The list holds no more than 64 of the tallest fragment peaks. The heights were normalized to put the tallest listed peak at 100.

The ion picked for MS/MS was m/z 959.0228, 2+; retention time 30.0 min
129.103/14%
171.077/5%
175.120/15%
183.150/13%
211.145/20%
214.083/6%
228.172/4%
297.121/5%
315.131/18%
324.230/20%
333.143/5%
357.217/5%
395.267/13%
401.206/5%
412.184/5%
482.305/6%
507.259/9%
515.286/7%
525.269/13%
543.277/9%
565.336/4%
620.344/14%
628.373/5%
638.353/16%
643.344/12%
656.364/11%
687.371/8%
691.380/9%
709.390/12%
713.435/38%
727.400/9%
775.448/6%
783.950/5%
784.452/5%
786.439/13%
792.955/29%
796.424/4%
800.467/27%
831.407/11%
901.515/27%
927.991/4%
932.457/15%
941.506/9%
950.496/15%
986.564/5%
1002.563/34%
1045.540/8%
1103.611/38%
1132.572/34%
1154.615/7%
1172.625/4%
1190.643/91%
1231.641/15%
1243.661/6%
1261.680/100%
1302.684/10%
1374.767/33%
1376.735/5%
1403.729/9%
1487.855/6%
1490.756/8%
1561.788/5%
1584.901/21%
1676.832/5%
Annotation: 1261.680 [y13], 1190.643 [y12], 1103.611 [y11], 713.435 [y7], 1002.563 [y10], 1374.767 [y14], 792.955 [y16^2+], 800.467 [y8], 901.515 [y9], 1584.901 [y16], 211.145 [int(PL)], 324.230 [int(PLL)], 315.131 [b4-H2O], 638.353 [b7-H2O], 175.120 [y1], 525.269 [b6-H2O], 183.150 [int(PL-CO)], 395.267 [int(PLLA)], 709.390 [b8-H2O], 656.364 [b7], 543.277 [b6], 727.400 [b8], 515.286 [a6], 214.083 [b3-H2O], 1243.661 [y13-H2O], 1487.855 [y15], 784.452 [y16-H2O^2+ isotope], 412.184 [b5-H2O], 628.373 [a7], 333.143 [b4], 783.950 [y16-H2O^2+], 796.424 [b9-H2O], 1172.625 [y12-H2O]
First choice: SGSTPLLASTTTSPAGSLIR
Chance of being right: 0.99
Mods: none
Molecular formula: C81H141N23O30
Precursor error: +5.0 ppm
Share of listed intensity explained: 70%
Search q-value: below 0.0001
Protein: Pyruvate oxidoreductase (Synthase) subunit beta (porB, Q6LX48)
Residues: 145-164

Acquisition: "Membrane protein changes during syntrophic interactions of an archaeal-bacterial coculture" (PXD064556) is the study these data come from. The study's record names Nitratidesulfovibrio vulgaris str. Hildenborough and Methanococcus maripaludis S2. Sample conditions: material: whole cells; medium: CCMA medium, anaerobic, 37 °C; time: stationary phase. Protein digestion was performed with trypsin. Recorded with HCD fragmentation (instrument: Orbitrap Exploris 480).